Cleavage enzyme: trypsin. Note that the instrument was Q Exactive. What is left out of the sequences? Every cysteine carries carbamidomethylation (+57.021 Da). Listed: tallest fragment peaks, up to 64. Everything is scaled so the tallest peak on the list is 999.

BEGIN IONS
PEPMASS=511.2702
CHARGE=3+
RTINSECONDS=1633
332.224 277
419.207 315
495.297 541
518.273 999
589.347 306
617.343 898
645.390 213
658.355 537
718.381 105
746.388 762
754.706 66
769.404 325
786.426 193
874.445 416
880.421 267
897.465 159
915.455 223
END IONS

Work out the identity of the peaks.
332.224: y3, 419.207: b3, 495.297: y4, 518.273: b4, 589.347: a5, 617.343: b5, 658.355: y5, 746.388: b6, 786.426: y6, 874.445: b7, 915.455: y7

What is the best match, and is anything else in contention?
FRDVVEQYYGKK - secure

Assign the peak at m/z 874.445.
The peak at m/z 874.445 is b7: the first 7 residues (FRDVVEQ), charge 1+.

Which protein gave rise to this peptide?
Assimilatory sulfite reductase (ferredoxin), chloroplastic (SIR, Q9LZ66), residues 390 to 401 (shared; other genes: 1).